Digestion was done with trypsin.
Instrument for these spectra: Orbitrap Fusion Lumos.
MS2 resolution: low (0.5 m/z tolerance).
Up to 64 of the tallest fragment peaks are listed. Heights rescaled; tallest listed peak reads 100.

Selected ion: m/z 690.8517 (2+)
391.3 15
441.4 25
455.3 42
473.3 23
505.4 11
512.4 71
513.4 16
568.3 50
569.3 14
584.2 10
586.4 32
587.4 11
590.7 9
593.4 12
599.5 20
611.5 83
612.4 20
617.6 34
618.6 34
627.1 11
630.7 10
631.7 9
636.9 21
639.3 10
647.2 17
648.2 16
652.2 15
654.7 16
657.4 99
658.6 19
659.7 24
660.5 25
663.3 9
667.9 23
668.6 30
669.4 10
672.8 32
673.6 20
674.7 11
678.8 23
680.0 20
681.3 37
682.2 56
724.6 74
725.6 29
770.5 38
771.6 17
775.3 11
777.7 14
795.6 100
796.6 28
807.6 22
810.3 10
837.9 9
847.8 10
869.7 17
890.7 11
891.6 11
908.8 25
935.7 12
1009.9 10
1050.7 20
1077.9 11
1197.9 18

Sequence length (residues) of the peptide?
Number of residues: 12.

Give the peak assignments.
y3 +HER 441.4; y4 +A 512.4; y5 +V 611.5; y6 +L 724.6; y7 +A 795.6; y8 +L 908.8; y9^2+ +T 505.4; b4 473.3; b5 +L 586.4; b6 +A 657.4; b7 +L 770.5; b8 +V 869.7; y8-17 891.6; b4-18 455.3; b5-18 568.3; precursor-18^2+ 682.2; y4 isotope 513.4; b5 isotope 587.4; y5 isotope 612.4; b6 isotope 658.6; y6 isotope 725.6; b7 isotope 771.6; y7 isotope 796.6

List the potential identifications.
[Gln->pyro-Glu]-QMETLALVAHER
How sure: firm

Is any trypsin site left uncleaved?
No, none.

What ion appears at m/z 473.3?
The ion observed at m/z 473.3 is b4. It represents the first 4 residues (QMET), charge 1+.

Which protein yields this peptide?
Carboxypeptidase Taq (SELMODRAFT_92823, D8RFG3), residues 47 to 58 (shared; other genes: 2).

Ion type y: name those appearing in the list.
y3, y4, y5, y6, y7, y8 and y9.